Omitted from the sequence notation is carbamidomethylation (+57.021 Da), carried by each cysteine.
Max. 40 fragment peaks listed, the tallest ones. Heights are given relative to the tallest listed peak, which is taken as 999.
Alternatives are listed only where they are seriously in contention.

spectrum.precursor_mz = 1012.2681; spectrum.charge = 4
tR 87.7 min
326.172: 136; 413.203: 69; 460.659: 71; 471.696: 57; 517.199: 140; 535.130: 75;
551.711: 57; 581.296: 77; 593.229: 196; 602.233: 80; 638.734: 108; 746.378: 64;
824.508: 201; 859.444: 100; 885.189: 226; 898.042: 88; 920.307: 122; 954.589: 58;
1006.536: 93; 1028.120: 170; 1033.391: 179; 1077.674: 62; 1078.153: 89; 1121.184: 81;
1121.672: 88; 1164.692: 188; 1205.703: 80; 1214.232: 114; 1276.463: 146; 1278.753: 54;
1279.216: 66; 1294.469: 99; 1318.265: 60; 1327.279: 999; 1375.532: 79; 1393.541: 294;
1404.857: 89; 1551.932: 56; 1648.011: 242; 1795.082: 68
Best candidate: [+42.0106]-DCGCKPCICTVPEVSSVFIFPPKPKDVLTITLTPK
How sure: unlikely, 35%
Assigned peaks: 1648.011 is y15+, 824.508 is y15++, 1795.082 is y16+, 898.042 is y16++, 954.589 is y17++, 1028.120 is y18++, 1121.184 is y20++, 1164.692 is y21++, 1214.232 is y22++, 1278.753 is y23++, 1327.279 is y24++, 885.189 is y24+++, 535.130 is b4+, 920.307 is b7+, 460.659 is b7++, 1033.391 is b8+, 517.199 is b8++, 1294.469 is b10+, 1393.541 is b11+, 1205.703 is y22-NH3++, 1318.265 is y24-H2O++, 1276.463 is b10-H2O+, 638.734 is b10-H2O++, 1375.532 is b11-H2O+, 326.172 is VPE internal, 413.203 is PEVS internal

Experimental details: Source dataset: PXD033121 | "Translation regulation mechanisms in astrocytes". The biological source of the sample is Mus musculus. Proteolytic enzyme: trypsin. How were the spectra acquired? On Q Exactive HF, using HCD.